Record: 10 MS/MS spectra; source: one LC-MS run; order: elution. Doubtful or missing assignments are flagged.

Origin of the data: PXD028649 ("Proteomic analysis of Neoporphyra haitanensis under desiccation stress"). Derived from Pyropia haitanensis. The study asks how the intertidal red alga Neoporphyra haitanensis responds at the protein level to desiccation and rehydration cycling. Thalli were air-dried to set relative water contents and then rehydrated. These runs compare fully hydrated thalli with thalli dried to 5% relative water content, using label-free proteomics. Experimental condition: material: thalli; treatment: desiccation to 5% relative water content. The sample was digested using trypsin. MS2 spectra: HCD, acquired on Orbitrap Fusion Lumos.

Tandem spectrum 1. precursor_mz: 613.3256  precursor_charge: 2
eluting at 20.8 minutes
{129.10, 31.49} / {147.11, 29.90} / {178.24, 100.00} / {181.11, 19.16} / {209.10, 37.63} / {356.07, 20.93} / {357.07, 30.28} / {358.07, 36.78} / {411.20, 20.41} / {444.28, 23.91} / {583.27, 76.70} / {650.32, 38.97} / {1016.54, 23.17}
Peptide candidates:
1) HAGVDAVMPTVK with an M+1 precursor: 90%
From protein: Uncharacterized protein (I4F81_012246, A0ACC3CIK8) | Measured neutral mass: 1224.637 Da (M+1 peak)
Fragment annotation:
{129.10, 31.49} y1-H2O / {147.11, 29.90} y1 / {178.24, 100.00} none / {181.11, 19.16} a2 / {209.10, 37.63} b2 / {356.07, 20.93} none / {357.07, 30.28} none / {358.07, 36.78} none / {411.20, 20.41} none / {444.28, 23.91} y4 / {583.27, 76.70} none / {650.32, 38.97} b7 / {1016.54, 23.17} y10

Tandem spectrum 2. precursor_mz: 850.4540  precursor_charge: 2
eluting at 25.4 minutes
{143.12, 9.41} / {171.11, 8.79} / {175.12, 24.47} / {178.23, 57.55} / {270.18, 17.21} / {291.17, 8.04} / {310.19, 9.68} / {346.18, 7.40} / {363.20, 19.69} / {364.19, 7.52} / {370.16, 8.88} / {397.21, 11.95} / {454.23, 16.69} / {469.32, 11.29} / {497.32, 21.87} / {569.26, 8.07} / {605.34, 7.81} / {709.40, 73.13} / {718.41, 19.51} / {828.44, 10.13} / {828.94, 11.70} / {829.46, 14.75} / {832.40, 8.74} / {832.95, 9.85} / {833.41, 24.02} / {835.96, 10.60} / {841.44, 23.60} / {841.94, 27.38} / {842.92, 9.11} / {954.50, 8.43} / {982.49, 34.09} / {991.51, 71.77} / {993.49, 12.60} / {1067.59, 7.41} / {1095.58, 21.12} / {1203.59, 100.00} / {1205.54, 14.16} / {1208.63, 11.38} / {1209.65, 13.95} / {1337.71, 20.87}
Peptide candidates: unknown
Measured neutral mass: 1698.893 Da

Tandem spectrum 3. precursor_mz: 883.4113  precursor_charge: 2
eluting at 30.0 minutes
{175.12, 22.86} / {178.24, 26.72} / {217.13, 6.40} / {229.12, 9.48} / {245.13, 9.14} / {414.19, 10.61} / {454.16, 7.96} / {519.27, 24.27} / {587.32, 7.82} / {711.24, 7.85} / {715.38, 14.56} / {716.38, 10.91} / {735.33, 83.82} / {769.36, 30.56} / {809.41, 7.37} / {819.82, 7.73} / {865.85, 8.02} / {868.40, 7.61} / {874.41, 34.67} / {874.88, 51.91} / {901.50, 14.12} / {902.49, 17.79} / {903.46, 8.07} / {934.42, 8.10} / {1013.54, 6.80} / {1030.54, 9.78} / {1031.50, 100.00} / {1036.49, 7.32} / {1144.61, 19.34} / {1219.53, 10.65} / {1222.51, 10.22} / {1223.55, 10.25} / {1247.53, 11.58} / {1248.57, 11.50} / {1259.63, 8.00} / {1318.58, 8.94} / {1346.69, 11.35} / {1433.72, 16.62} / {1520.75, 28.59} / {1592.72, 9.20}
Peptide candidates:
1) VENAIADGAAPSEAWSR with a sodium ion in place of a proton (+21.982 Da) (unlocalised): 40%
Measured neutral mass: 1764.808 Da
Fragment annotation:
{175.12, 22.86} y1 / {178.24, 26.72} none / {217.13, 6.40} none / {229.12, 9.48} b2 / {245.13, 9.14} y2-NH3 / {414.19, 10.61} b4 / {454.16, 7.96} none / {519.27, 24.27} y4 / {587.32, 7.82} none / {711.24, 7.85} none / {715.38, 14.56} none / {716.38, 10.91} none / {735.33, 83.82} b7 / {769.36, 30.56} y15^2+ / {809.41, 7.37} none / {819.82, 7.73} none / {865.85, 8.02} none / {868.40, 7.61} none / {874.41, 34.67} precursor-H2O^2+ / {874.88, 51.91} precursor-NH3^2+ / {901.50, 14.12} none / {902.49, 17.79} none / {903.46, 8.07} none / {934.42, 8.10} b10 / {1013.54, 6.80} none / {1030.54, 9.78} none / {1031.50, 100.00} y10 / {1036.49, 7.32} none / {1144.61, 19.34} none / {1219.53, 10.65} none / {1222.51, 10.22} y12-NH3 / {1223.55, 10.25} none / {1247.53, 11.58} none / {1248.57, 11.50} none / {1259.63, 8.00} none / {1318.58, 8.94} b14 / {1346.69, 11.35} none / {1433.72, 16.62} none / {1520.75, 28.59} none / {1592.72, 9.20} none

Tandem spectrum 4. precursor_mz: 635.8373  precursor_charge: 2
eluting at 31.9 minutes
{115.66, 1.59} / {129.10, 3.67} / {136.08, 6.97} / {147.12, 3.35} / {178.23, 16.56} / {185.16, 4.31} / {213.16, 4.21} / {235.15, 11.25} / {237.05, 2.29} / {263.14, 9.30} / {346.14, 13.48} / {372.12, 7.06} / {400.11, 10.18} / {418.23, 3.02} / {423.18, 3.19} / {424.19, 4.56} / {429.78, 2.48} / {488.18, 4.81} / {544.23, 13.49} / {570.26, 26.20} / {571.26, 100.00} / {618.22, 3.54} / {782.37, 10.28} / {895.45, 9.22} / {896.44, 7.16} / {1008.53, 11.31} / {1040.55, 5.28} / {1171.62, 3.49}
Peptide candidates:
1) VYIIGEEGIQK plus a sodium ion in place of a proton (+21.982 Da), site not determined: 90%
From protein: Uncharacterized protein (I4F81_012578, A0ACC3CJH4) | Measured neutral mass: 1269.660 Da
Fragment annotation:
{115.66, 1.59} none / {129.10, 3.67} y1-H2O / {136.08, 6.97} immonium Y / {147.12, 3.35} y1 / {178.23, 16.56} none / {185.16, 4.31} none / {213.16, 4.21} none / {235.15, 11.25} a2 / {237.05, 2.29} none / {263.14, 9.30} b2 / {346.14, 13.48} none / {372.12, 7.06} none / {400.11, 10.18} none / {418.23, 3.02} none / {423.18, 3.19} none / {424.19, 4.56} none / {429.78, 2.48} none / {488.18, 4.81} none / {544.23, 13.49} none / {570.26, 26.20} none / {571.26, 100.00} none / {618.22, 3.54} none / {782.37, 10.28} y7 / {895.45, 9.22} y8 / {896.44, 7.16} none / {1008.53, 11.31} y9 / {1040.55, 5.28} none / {1171.62, 3.49} y10

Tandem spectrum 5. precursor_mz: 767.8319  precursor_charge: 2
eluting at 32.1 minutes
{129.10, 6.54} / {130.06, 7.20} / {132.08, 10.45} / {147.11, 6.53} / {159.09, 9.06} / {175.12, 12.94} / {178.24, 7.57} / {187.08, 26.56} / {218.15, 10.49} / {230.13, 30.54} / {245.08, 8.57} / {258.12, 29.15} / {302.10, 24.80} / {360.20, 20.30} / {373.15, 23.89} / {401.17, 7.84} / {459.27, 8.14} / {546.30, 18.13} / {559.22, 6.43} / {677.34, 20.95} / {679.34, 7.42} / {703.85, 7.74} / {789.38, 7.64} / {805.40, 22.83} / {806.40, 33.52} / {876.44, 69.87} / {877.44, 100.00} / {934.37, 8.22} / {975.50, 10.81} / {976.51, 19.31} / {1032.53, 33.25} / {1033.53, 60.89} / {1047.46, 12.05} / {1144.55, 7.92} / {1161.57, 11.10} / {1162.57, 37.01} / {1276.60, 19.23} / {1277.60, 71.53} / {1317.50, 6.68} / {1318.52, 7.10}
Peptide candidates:
1) DDGTVIDTDFSEAK + a sodium ion in place of a proton (+21.982 Da) (site open): 40%
Measured neutral mass: 1533.649 Da
Fragment annotation:
{129.10, 6.54} y1-H2O / {130.06, 7.20} none / {132.08, 10.45} none / {147.11, 6.53} y1 / {159.09, 9.06} none / {175.12, 12.94} none / {178.24, 7.57} none / {187.08, 26.56} none / {218.15, 10.49} y2 / {230.13, 30.54} none / {245.08, 8.57} none / {258.12, 29.15} none / {302.10, 24.80} none / {360.20, 20.30} none / {373.15, 23.89} none / {401.17, 7.84} y7-H2O^2+ / {459.27, 8.14} none / {546.30, 18.13} none / {559.22, 6.43} none / {677.34, 20.95} none / {679.34, 7.42} none / {703.85, 7.74} none / {789.38, 7.64} none / {805.40, 22.83} none / {806.40, 33.52} none / {876.44, 69.87} none / {877.44, 100.00} none / {934.37, 8.22} y8 / {975.50, 10.81} none / {976.51, 19.31} none / {1032.53, 33.25} none / {1033.53, 60.89} none / {1047.46, 12.05} y9 / {1144.55, 7.92} none / {1161.57, 11.10} none / {1162.57, 37.01} none / {1276.60, 19.23} none / {1277.60, 71.53} none / {1317.50, 6.68} b12 / {1318.52, 7.10} none

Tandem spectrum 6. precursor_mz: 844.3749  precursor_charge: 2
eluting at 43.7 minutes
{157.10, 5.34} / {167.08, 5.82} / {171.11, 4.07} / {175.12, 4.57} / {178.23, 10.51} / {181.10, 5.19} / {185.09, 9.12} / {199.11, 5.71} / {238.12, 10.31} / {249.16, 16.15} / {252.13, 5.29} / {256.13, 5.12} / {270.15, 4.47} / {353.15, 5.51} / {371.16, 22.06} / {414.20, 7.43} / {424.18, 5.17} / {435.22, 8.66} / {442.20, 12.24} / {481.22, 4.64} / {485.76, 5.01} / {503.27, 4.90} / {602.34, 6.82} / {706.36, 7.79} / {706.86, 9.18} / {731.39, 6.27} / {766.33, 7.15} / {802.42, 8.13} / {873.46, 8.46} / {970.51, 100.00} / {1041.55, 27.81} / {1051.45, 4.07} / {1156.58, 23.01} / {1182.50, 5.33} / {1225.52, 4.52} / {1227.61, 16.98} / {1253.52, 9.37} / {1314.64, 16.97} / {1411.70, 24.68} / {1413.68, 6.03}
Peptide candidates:
1) AQSGHPGMPMGMAPTAF: 90%
From protein: Uncharacterized protein (I4F81_011076, A0ACC3CEI0) | Measured neutral mass: 1686.735 Da
Fragment annotation:
{157.10, 5.34} none / {167.08, 5.82} none / {171.11, 4.07} none / {175.12, 4.57} none / {178.23, 10.51} none / {181.10, 5.19} none / {185.09, 9.12} none / {199.11, 5.71} none / {238.12, 10.31} none / {249.16, 16.15} none / {252.13, 5.29} none / {256.13, 5.12} none / {270.15, 4.47} none / {353.15, 5.51} none / {371.16, 22.06} none / {414.20, 7.43} none / {424.18, 5.17} none / {435.22, 8.66} y4 / {442.20, 12.24} none / {481.22, 4.64} b5 / {485.76, 5.01} none / {503.27, 4.90} none / {602.34, 6.82} none / {706.36, 7.79} none / {706.86, 9.18} none / {731.39, 6.27} none / {766.33, 7.15} b8 / {802.42, 8.13} none / {873.46, 8.46} none / {970.51, 100.00} none / {1041.55, 27.81} none / {1051.45, 4.07} b11 / {1156.58, 23.01} none / {1182.50, 5.33} b12 / {1225.52, 4.52} none / {1227.61, 16.98} none / {1253.52, 9.37} b13 / {1314.64, 16.97} none / {1411.70, 24.68} none / {1413.68, 6.03} none

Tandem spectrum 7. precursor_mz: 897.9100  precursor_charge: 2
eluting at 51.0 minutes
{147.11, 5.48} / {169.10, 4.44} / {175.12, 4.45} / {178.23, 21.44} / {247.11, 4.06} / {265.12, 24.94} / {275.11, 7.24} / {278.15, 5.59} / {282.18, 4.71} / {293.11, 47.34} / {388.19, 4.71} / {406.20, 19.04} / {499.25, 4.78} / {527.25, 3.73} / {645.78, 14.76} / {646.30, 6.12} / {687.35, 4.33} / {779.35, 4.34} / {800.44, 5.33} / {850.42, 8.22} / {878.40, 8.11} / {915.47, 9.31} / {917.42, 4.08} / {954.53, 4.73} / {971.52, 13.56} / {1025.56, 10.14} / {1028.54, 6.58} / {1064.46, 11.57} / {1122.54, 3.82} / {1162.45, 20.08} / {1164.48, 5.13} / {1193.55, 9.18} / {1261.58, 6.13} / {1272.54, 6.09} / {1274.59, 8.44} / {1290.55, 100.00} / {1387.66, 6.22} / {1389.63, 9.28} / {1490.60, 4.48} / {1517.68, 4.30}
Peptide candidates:
1) EYLVPEFGESGVGMMK, carrying a sodium ion in place of a proton (+21.982 Da) at an undetermined site: 40%
Measured neutral mass: 1793.805 Da
Fragment annotation:
{147.11, 5.48} y1 / {169.10, 4.44} none / {175.12, 4.45} none / {178.23, 21.44} none / {247.11, 4.06} none / {265.12, 24.94} a2 / {275.11, 7.24} b2-H2O / {278.15, 5.59} y2 / {282.18, 4.71} none / {293.11, 47.34} b2 / {388.19, 4.71} b3-H2O / {406.20, 19.04} b3 / {499.25, 4.78} none / {527.25, 3.73} none / {645.78, 14.76} y12^2+ / {646.30, 6.12} none / {687.35, 4.33} none / {779.35, 4.34} none / {800.44, 5.33} none / {850.42, 8.22} none / {878.40, 8.11} none / {915.47, 9.31} none / {917.42, 4.08} none / {954.53, 4.73} none / {971.52, 13.56} none / {1025.56, 10.14} none / {1028.54, 6.58} none / {1064.46, 11.57} y10 / {1122.54, 3.82} none / {1162.45, 20.08} none / {1164.48, 5.13} none / {1193.55, 9.18} none / {1261.58, 6.13} none / {1272.54, 6.09} y12-H2O / {1274.59, 8.44} none / {1290.55, 100.00} y12 / {1387.66, 6.22} none / {1389.63, 9.28} y13 / {1490.60, 4.48} none / {1517.68, 4.30} b14

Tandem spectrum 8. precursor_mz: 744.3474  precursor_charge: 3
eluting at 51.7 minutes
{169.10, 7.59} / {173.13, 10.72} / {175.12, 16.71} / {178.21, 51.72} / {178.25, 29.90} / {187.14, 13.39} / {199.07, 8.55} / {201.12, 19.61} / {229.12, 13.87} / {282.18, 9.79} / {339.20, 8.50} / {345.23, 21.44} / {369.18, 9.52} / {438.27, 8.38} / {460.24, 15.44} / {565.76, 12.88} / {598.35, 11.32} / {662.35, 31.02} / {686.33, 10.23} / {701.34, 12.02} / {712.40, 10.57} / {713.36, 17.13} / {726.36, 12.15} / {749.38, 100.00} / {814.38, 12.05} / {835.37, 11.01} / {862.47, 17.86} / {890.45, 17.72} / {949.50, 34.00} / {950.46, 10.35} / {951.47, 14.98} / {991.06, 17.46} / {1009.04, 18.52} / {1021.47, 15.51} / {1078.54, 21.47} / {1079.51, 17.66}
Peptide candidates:
1) VSLETSSMDAMESLSTTDIGR with an M+1 precursor: 90%
From protein: Uncharacterized protein (I4F81_005687, A0ACC3BZ39) | Measured neutral mass: 2230.020 Da (M+1 peak)
Fragment annotation:
{169.10, 7.59} b2-H2O / {173.13, 10.72} int SL-CO / {175.12, 16.71} y1 / {178.21, 51.72} none / {178.25, 29.90} none / {187.14, 13.39} none / {199.07, 8.55} none / {201.12, 19.61} int SL / {229.12, 13.87} int DI / {282.18, 9.79} b3-H2O / {339.20, 8.50} none / {345.23, 21.44} y3 / {369.18, 9.52} none / {438.27, 8.38} none / {460.24, 15.44} y4 / {565.76, 12.88} none / {598.35, 11.32} none / {662.35, 31.02} y6 / {686.33, 10.23} b7-H2O / {701.34, 12.02} none / {712.40, 10.57} none / {713.36, 17.13} none / {726.36, 12.15} none / {749.38, 100.00} y7 / {814.38, 12.05} none / {835.37, 11.01} none / {862.47, 17.86} y8 / {890.45, 17.72} none / {949.50, 34.00} y9 / {950.46, 10.35} none / {951.47, 14.98} none / {991.06, 17.46} none / {1009.04, 18.52} none / {1021.47, 15.51} none / {1078.54, 21.47} y10 / {1079.51, 17.66} none

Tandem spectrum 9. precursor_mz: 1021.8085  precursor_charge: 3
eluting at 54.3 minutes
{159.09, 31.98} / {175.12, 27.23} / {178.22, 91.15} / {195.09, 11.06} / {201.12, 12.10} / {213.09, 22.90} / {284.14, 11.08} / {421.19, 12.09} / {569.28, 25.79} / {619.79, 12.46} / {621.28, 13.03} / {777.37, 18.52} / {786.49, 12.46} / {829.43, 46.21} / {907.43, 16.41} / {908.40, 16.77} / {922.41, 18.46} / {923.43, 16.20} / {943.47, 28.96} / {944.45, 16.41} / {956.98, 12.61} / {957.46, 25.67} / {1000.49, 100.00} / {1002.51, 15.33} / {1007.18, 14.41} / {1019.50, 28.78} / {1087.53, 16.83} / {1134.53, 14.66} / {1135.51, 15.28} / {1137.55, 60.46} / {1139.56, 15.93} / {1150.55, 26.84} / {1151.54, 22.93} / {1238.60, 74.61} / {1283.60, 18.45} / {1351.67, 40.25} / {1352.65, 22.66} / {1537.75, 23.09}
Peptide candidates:
1) LDPEGHQLEMPDYWLTHGNPWEIER with an M+1 precursor: 90%
From protein: Uncharacterized protein (I4F81_011762, A0ACC3CG76) | Measured neutral mass: 3062.404 Da (M+1 peak)
Fragment annotation:
{159.09, 31.98} immonium W / {175.12, 27.23} y1 / {178.22, 91.15} none / {195.09, 11.06} int GH / {201.12, 12.10} a2 / {213.09, 22.90} int DP / {284.14, 11.08} int PW / {421.19, 12.09} none / {569.28, 25.79} y9^2+ / {619.79, 12.46} y10^2+ / {621.28, 13.03} none / {777.37, 18.52} none / {786.49, 12.46} none / {829.43, 46.21} y6 / {907.43, 16.41} none / {908.40, 16.77} none / {922.41, 18.46} none / {923.43, 16.20} none / {943.47, 28.96} y7 / {944.45, 16.41} none / {956.98, 12.61} none / {957.46, 25.67} none / {1000.49, 100.00} y8 / {1002.51, 15.33} none / {1007.18, 14.41} none / {1019.50, 28.78} none / {1087.53, 16.83} none / {1134.53, 14.66} y18-H2O^2+ / {1135.51, 15.28} none / {1137.55, 60.46} y9 / {1139.56, 15.93} none / {1150.55, 26.84} none / {1151.54, 22.93} none / {1238.60, 74.61} y10 / {1283.60, 18.45} none / {1351.67, 40.25} y11 / {1352.65, 22.66} none / {1537.75, 23.09} y12

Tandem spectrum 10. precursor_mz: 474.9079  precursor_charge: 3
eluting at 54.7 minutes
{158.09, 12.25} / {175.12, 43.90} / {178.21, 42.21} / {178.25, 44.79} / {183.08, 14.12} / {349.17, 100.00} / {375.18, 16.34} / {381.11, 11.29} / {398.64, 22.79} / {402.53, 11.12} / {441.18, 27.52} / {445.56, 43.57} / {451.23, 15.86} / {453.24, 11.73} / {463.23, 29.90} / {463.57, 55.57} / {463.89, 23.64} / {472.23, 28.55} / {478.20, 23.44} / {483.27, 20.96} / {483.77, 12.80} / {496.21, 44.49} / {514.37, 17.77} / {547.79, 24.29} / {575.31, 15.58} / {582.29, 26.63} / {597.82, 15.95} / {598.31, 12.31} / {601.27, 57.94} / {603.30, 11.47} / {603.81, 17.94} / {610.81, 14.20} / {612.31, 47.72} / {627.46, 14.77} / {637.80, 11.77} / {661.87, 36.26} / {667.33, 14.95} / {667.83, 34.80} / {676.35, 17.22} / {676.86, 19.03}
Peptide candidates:
1) AQEEWNILILR with a calcium ion in place of two protons (+37.947 Da); the site is not settled: 90%
From protein: Uncharacterized protein (I4F81_002140, A0ACC3BNJ6) | Measured neutral mass: 1421.702 Da
Fragment annotation:
{158.09, 12.25} y1-NH3 / {175.12, 43.90} y1 / {178.21, 42.21} none / {178.25, 44.79} none / {183.08, 14.12} b2-NH3 / {349.17, 100.00} none / {375.18, 16.34} none / {381.11, 11.29} none / {398.64, 22.79} none / {402.53, 11.12} none / {441.18, 27.52} none / {445.56, 43.57} none / {451.23, 15.86} y10^3+ / {453.24, 11.73} none / {463.23, 29.90} none / {463.57, 55.57} none / {463.89, 23.64} none / {472.23, 28.55} none / {478.20, 23.44} none / {483.27, 20.96} none / {483.77, 12.80} none / {496.21, 44.49} none / {514.37, 17.77} y4 / {547.79, 24.29} y8^2+ / {575.31, 15.58} none / {582.29, 26.63} none / {597.82, 15.95} none / {598.31, 12.31} none / {601.27, 57.94} none / {603.30, 11.47} y9-H2O^2+ / {603.81, 17.94} none / {610.81, 14.20} none / {612.31, 47.72} y9^2+ / {627.46, 14.77} y5 / {637.80, 11.77} none / {661.87, 36.26} none / {667.33, 14.95} y10-H2O^2+ / {667.83, 34.80} y10-NH3^2+ / {676.35, 17.22} none / {676.86, 19.03} none